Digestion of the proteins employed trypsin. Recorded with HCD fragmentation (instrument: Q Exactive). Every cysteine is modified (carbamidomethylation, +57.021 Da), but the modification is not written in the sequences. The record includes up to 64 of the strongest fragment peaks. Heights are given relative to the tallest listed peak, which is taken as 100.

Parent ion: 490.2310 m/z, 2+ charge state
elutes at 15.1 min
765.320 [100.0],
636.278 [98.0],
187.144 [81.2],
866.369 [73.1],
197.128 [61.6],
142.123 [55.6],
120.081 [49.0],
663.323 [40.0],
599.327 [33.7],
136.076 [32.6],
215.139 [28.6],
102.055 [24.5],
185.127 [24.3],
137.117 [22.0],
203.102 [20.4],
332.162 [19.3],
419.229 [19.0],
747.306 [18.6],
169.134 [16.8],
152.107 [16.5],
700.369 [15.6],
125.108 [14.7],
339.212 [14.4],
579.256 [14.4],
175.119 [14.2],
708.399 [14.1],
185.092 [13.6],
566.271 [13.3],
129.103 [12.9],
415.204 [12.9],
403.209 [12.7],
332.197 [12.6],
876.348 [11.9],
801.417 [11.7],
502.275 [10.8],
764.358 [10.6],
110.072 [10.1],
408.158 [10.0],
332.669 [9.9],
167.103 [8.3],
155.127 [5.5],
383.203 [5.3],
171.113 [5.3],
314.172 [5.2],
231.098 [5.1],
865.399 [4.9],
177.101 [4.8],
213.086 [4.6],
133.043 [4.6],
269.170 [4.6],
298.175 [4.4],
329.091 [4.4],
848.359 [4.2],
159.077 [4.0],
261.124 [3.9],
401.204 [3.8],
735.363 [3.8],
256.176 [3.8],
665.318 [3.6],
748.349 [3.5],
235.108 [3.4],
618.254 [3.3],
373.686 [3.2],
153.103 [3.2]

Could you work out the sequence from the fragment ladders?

Precursor (2+) at m/z 490.2310: neutral mass 978.447 Da.

With water plus a proton (19.018) as the starting point, the y ladder from the C-terminus reads:
y1 185.127: +166.109 = R(+10.01)
y2 332.197: +147.070 = F
y3 419.229: +87.032 = S
y4 579.256: +160.027 = C(+57.02)
y5 636.278: +57.022 = G
y6 765.320: +129.042 = E
y7 866.369: +101.049 = T
Delta mass, final y ion to intact peptide (MH+): 113.09 = L/I

The b series is read from the N-terminus and starts from a proton (1.007):
b2 215.139: +214.132 = a gap that fits L/I + T (order open)
b(n) 401.204: +186.065 = a gap that fits W, or A + D, or E + G (order open)

Match = LTEGCSFR(+10), mass (calc.) = 978.447 Da. Note that the steps do not separate L from I.

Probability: 0.99
Interpreted peaks: E immonium 102.055, F immonium 120.081, C(cam) immonium 133.043, y1 185.127, a2 187.144, b2-H2O 197.128, internal TE-CO 203.102, internal TE-H2O 213.086, b2 215.139, internal TE 231.098, internal SF 235.108, y2 332.197, b4 401.204, y3 419.229, y4 579.256, y5 636.278, y6-H2O 747.306, y6 765.320, y7-H2O 848.359, y7 866.369